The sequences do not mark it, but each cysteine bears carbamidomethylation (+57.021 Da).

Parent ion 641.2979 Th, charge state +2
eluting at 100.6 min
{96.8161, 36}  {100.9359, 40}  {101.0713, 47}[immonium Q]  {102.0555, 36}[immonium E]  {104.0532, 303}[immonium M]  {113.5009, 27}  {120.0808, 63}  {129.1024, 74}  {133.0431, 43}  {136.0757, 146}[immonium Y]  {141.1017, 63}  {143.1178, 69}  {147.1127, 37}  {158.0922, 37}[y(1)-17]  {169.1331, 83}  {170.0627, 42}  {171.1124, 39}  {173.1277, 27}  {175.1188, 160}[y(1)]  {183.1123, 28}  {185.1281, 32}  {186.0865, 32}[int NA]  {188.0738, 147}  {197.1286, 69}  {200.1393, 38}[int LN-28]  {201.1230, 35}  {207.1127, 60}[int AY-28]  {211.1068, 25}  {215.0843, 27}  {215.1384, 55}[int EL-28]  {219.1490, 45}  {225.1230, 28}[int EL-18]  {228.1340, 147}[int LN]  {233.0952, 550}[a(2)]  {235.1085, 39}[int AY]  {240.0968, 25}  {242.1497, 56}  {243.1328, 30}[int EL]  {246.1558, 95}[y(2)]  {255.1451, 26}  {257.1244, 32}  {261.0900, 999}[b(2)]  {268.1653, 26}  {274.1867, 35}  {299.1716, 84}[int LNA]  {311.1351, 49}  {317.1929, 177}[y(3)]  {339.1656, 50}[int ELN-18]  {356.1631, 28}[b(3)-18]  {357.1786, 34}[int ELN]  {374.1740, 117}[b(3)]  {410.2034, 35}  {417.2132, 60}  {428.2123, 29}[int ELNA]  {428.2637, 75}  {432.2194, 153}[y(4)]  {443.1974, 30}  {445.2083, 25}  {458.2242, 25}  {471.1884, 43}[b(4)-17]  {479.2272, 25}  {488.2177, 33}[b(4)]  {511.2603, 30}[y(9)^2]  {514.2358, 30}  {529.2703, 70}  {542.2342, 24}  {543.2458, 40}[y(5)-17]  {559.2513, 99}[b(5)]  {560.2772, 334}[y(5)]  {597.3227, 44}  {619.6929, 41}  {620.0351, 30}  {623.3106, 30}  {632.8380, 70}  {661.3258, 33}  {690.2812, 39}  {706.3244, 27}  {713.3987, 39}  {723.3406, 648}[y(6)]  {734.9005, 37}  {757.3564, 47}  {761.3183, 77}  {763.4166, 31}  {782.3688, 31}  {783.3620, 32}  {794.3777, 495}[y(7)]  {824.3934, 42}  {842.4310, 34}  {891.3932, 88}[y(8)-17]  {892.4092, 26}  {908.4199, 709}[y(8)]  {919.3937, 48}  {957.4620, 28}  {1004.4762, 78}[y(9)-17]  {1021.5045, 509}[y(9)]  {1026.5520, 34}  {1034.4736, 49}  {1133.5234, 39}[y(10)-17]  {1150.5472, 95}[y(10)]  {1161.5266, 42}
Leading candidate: MELNAYQDAAR
Confidence in the match: very strong
PTMs: none
Monoisotopic mass: 1280.5819 Da
Explained intensity: 72%
Precursor neutral mass: 1280.581 Da

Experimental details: Recorded for this sample: organism: Synechococcus; treatment: uninfected. The protease used was trypsin. MS2 spectra: HCD, acquired on Q Exactive.